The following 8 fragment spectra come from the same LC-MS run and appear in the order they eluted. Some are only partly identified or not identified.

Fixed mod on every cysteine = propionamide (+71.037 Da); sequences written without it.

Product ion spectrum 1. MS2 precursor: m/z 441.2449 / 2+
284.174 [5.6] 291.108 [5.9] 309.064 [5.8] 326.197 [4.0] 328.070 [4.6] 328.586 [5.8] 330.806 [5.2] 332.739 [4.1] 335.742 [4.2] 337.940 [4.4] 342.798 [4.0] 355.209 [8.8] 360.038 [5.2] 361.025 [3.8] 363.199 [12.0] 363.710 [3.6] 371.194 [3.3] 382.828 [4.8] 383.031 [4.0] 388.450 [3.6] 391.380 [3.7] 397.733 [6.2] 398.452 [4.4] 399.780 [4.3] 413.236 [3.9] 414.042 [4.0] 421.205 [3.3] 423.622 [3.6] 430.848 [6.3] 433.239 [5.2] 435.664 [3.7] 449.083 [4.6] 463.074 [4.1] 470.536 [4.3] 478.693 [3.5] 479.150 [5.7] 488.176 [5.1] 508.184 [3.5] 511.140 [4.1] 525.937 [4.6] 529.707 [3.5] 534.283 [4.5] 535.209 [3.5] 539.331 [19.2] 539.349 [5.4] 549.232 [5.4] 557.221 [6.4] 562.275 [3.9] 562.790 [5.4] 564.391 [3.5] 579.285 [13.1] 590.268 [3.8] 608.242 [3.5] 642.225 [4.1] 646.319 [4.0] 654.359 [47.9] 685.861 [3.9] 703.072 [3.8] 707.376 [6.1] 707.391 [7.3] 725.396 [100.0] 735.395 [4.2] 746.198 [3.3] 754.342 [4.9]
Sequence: unidentified

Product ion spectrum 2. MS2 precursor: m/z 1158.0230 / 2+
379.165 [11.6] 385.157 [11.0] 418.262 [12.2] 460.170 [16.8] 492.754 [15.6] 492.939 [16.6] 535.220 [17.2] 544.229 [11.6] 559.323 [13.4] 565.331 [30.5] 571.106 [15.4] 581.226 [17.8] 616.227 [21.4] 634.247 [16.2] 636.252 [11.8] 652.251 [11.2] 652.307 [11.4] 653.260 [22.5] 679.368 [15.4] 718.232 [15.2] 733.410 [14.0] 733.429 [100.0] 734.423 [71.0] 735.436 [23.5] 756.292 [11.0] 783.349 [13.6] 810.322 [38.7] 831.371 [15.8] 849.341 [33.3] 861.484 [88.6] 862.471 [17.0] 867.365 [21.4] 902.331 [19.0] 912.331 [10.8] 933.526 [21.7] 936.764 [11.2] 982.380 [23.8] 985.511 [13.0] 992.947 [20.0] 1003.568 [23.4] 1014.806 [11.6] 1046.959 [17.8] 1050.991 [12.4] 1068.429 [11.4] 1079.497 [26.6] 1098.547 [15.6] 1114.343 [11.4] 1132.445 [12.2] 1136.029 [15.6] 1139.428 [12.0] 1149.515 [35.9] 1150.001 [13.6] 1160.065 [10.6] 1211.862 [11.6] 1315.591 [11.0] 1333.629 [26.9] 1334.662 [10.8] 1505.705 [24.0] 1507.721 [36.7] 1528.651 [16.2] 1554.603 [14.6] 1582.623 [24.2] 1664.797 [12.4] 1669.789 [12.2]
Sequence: ASGDASYSAGDSGDAAAQPAFTGIK [90%]
Assigned peaks: y7 at 733.429 | y8 at 861.484 | b9 at 810.322 | precursor-NH3 2+ at 1149.515 | b10-H2O at 849.341 | y5 at 565.331 | b18 at 1582.623 | y16 at 1505.705 | b11 at 982.380 | y10 at 1003.568 | b10 at 867.365 | y21 2+ at 992.947 | b7-H2O at 634.247 | y4 at 418.262 | b7 at 652.251

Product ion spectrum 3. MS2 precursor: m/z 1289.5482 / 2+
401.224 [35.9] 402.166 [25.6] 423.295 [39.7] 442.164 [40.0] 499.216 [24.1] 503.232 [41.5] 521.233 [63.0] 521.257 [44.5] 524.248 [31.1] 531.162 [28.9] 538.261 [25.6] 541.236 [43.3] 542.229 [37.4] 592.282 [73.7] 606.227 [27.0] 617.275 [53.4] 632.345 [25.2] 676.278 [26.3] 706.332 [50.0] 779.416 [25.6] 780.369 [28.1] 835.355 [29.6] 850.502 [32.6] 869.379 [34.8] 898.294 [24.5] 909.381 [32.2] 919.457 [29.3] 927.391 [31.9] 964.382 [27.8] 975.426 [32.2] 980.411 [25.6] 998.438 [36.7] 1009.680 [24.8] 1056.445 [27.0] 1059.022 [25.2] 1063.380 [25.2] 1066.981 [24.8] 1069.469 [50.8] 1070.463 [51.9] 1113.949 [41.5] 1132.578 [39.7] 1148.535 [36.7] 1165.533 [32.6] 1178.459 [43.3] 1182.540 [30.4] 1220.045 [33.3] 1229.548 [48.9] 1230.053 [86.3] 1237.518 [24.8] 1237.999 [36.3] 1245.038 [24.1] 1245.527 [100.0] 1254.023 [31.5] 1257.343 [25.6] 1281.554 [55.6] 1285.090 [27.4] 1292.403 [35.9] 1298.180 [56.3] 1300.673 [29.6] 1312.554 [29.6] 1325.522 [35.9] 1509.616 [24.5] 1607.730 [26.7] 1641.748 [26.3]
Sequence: VYDYYETDEFAIAEYNAP(ox)CSK [55%] / none of these [45%]
Assigned peaks: y5 at 592.282 | y4 at 521.233 | y9 iso1 at 1070.463 | y9 at 1069.469 | y6 at 706.332 | b4 at 541.236 | b9 at 1178.459 | y4-H2O at 503.232 | YDY internal at 442.164 | y8 at 998.438 | b10 at 1325.522 | y7 at 869.379 | y10-NH3 at 1165.533 | y10 at 1182.540 | y8-H2O at 980.411 | b12 at 1509.616

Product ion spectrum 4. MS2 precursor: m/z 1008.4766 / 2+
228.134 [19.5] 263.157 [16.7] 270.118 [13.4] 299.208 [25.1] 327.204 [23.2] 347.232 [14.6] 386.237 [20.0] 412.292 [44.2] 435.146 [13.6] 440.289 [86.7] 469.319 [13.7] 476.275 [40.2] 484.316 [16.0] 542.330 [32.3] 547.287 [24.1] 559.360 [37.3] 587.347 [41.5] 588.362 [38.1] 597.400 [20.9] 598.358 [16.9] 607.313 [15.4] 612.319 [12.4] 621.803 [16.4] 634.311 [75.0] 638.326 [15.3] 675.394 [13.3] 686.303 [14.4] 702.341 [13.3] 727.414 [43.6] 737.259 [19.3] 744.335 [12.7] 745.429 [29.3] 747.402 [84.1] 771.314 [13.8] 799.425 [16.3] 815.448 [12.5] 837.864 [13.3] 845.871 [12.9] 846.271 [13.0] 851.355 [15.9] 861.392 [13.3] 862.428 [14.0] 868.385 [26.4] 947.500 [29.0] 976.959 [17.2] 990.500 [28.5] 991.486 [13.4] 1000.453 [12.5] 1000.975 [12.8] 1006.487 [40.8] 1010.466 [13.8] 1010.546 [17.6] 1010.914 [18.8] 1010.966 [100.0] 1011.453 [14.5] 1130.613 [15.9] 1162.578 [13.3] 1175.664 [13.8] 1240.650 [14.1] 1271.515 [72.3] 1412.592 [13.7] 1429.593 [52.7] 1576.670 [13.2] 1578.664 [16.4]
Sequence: GGLVLFSAN(deam)SNSSCMELSK [55%] / GGLVLFSANSN(deam)SSCMELSK [40%]
Assigned peaks, taking the likeliest candidate: b5 at 440.289 | y11 at 1271.515 | y13 at 1429.593 | a5 at 412.292 | b8-H2O at 727.414 | b6 at 587.347 | y4 at 476.275 | a6 at 559.360 | b8 at 745.429 | b10 at 947.500 | y7 at 868.385 | a4 at 299.208 | b4 at 327.204 | b3 at 228.134 | y7-NH3 at 851.355 | y5 at 607.313 | y3 at 347.232 | y13-NH3 at 1412.592 | y14 at 1576.670

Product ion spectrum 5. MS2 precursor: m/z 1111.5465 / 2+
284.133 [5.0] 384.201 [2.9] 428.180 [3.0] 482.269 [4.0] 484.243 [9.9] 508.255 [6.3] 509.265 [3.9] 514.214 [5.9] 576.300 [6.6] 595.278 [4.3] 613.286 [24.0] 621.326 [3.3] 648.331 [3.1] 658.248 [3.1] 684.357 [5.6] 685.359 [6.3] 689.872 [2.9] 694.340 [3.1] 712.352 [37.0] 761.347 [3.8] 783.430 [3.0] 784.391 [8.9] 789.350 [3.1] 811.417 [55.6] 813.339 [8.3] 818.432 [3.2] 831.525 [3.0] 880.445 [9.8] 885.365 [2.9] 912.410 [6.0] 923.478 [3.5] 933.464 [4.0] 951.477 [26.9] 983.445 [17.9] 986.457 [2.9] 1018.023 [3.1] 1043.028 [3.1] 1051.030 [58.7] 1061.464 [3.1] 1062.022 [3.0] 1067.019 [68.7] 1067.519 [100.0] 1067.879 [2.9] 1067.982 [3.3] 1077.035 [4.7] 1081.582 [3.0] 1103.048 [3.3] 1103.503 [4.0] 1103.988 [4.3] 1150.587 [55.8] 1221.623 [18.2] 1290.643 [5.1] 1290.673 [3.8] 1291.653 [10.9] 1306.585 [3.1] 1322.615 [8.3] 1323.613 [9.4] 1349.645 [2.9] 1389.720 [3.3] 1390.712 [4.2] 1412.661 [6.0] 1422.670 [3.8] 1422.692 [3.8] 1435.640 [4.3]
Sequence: unidentified

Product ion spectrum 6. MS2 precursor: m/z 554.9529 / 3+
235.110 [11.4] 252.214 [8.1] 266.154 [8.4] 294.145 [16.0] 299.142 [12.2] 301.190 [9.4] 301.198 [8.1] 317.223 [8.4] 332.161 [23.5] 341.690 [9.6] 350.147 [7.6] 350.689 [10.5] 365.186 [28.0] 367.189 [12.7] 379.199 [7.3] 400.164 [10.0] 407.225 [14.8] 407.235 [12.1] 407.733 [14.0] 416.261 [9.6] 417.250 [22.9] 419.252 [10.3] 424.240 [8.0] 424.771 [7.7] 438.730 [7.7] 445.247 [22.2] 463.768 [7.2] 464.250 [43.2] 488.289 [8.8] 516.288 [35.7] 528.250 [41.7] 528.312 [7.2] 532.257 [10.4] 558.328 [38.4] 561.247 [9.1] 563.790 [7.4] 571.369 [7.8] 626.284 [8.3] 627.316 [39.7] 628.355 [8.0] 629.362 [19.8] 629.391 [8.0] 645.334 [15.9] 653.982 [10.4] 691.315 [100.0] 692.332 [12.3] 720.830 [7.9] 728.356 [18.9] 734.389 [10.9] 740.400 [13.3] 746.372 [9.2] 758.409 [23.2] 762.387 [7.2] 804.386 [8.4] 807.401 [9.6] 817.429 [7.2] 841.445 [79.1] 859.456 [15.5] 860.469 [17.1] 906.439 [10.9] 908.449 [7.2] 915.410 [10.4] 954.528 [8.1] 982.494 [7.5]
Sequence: IPAYLAETLYYAM(ox)K [98%]
Assigned peaks: y5 at 691.315 | b8-H2O at 841.445 | y4-CH4SO at 464.250 | y4 at 528.250 | y5-CH4SO at 627.316 | b5 at 558.328 | y3 at 365.186 | PAY internal at 332.161 | b7 at 758.409 | a4 at 417.250 | b4 at 445.247 | b6 at 629.362 | y2 at 294.145 | b8 at 859.456 | b7-H2O at 740.400 | AY internal at 235.110 | y3-CH4SO at 301.190 | y6 at 804.386 | b9-H2O at 954.528

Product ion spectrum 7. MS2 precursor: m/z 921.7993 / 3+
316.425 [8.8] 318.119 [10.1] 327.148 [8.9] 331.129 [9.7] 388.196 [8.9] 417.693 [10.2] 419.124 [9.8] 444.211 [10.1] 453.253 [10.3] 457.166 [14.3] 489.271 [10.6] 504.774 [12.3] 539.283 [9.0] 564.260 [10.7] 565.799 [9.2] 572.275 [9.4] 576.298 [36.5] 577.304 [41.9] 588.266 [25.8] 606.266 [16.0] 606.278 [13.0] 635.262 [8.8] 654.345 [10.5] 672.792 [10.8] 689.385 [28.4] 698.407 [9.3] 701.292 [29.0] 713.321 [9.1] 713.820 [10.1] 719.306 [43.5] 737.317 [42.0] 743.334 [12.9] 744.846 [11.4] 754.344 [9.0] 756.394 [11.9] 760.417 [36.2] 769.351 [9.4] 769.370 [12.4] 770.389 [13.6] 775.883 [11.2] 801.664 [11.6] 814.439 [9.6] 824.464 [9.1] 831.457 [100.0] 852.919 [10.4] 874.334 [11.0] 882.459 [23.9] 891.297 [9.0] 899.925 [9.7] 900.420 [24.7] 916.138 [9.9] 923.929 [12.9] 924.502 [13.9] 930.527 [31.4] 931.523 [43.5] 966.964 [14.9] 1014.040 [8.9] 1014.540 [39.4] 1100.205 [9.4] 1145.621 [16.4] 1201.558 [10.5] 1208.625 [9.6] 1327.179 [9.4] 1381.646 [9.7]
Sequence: SSSSGSLMPSLENLDLSQVAAISNDLK [90%]
Assigned peaks: y8 at 831.457 | b8-H2O at 719.306 | b8 at 737.317 | y5 at 576.298 | y7 at 760.417 | y9 at 930.527 | y6 at 689.385 | b7-H2O at 588.266 | y11 at 1145.621 | b7 at 606.278 | y4 at 489.271 | PSLENL internal at 654.345 | SLEN internal at 444.211 | precursor-NH3 3+ at 916.138 | b4-H2O at 331.129 | y8-NH3 at 814.439 | y19 2+ at 1014.040

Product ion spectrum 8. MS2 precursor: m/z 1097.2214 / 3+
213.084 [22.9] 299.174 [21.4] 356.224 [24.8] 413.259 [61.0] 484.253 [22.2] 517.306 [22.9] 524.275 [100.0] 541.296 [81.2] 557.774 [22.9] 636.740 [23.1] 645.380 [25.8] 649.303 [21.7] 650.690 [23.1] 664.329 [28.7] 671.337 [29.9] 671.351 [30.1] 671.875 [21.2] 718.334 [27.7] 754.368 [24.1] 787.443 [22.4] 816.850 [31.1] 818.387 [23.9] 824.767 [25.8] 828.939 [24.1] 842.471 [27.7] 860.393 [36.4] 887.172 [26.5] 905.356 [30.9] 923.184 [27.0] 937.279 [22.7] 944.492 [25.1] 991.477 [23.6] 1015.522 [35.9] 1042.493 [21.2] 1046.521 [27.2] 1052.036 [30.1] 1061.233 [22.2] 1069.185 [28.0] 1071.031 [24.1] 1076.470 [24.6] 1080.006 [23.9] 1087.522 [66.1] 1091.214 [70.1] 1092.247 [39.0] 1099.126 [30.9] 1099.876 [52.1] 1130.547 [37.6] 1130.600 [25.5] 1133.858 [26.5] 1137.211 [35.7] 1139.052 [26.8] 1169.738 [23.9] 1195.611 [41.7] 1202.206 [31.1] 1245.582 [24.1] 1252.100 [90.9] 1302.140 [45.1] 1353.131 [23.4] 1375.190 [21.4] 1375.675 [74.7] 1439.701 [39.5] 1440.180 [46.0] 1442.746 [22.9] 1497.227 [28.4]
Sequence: QGLLEFVDITATNHTN(deam)EIQDYLQQLTGAR [20%] / QGLLEFVDITATN(deam)HTNEIQDYLQQLTGAR [20%] / QGLLEFVDITATNHTNEIQDYLQ(deam)QLTGAR [10%] / QGLLEFVDITATNHTNEIQ(deam)DYLQQLTGAR [5%] / none of these [45%]
Assigned peaks, taking the likeliest candidate: b5-NH3 at 524.275 | y22 2+ at 1252.100 | b5 at 541.296 | precursor-H2O 3+ at 1091.214 | y19 2+ at 1087.522 | y25 2+ at 1439.701 | b6-NH3 at 671.337 | y6 at 645.380 | y5 at 517.306 | b7 at 787.443 | b3 at 299.174 | y24 2+ at 1375.190

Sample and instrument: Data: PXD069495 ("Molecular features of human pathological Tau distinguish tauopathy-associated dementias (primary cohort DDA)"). In terms of species, the sample is from Homo sapiens. Proteins were cut into peptides with trypsin. Instrument for these spectra: timsTOF Pro.